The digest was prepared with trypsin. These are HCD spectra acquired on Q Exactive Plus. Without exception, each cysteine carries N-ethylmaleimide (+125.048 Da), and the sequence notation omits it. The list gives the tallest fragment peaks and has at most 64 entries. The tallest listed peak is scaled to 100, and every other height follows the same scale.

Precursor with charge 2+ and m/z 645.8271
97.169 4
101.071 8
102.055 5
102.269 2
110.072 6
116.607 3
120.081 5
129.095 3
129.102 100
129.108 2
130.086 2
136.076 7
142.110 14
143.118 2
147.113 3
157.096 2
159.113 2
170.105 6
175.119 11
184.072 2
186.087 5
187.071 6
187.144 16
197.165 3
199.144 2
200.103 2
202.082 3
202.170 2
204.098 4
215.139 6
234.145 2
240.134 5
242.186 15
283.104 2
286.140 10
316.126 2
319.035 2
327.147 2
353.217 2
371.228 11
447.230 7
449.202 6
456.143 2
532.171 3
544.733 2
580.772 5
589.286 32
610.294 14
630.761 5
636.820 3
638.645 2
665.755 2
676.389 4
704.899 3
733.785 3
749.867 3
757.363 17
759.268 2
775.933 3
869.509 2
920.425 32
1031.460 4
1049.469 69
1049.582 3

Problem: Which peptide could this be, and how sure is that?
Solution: IKEYFYGNTR
Match confidence: 99%

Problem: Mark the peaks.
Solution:
- 175.119: y1
- 447.230: y4
- 610.294: y5
- 757.363: y6
- 920.425: y7
- 1049.469: y8
- 589.286: y9^2
- 242.186: b2
- 371.228: b3
- 1031.460: y8-H2O
- 580.772: y9-NH3^2
- 353.217: b3-H2O
- 636.820: precursor-H2O^2
- 102.055: immonium E
- 120.081: immonium F
- 136.076: immonium Y

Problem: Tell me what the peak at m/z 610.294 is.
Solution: The ion y5 gives the peak at m/z 610.294; it corresponds to the last 5 residues (YGNTR), charge 1+.

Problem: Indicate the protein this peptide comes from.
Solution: Protein CLP1 homolog (cbc, Q7K284), residues 296 to 305.